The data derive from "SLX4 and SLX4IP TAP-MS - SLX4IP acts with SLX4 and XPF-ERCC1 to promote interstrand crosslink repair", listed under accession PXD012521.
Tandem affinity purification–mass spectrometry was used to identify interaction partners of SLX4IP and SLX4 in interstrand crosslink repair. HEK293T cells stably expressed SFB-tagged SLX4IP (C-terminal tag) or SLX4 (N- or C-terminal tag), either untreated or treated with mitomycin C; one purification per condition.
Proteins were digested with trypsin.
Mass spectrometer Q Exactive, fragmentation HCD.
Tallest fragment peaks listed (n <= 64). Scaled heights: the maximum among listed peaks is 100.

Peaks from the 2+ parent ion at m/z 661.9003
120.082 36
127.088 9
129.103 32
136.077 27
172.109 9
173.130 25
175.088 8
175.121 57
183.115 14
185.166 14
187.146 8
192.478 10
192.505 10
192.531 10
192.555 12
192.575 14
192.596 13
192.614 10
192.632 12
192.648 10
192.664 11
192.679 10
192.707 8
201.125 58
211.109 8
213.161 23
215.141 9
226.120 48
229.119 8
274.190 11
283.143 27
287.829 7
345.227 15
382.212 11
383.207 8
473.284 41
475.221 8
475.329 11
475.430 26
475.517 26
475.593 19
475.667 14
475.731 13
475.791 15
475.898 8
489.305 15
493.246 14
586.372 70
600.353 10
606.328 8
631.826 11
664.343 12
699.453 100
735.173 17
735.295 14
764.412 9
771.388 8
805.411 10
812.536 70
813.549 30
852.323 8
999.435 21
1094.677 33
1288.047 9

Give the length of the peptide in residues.
12 residues long.

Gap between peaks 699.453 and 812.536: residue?
The gap comes to 113.083. The residue that fits is leucine or isoleucine (L/I), residue mass 113.084.

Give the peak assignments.
y1 +R 175.121 | y2 +V 274.190 | y3 +A 345.227 | y4 +Q 473.284 | y5 +L 586.372 | y6 +L 699.453 | y7 +L 812.536 | y10 +GPQ 1094.677 | b2 +EV 229.119 | b2-H2O 211.109 | b5-H2O 493.246 | b6-H2O 606.328 | a2 201.125 | internal GPQ 283.143 | internal VGPQ 382.212

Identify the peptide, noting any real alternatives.
EVGPQLLLQAVR
Confidence: 99%

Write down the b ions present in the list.
b2.

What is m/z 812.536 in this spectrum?
That's y7 at m/z 812.536, in other words the last 7 residues (LLLQAVR), charge 1+.

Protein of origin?
Structure-specific endonuclease subunit SLX4 (SLX4, Q8IY92), residues 361 to 372.

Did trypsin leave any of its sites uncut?
Count: 0.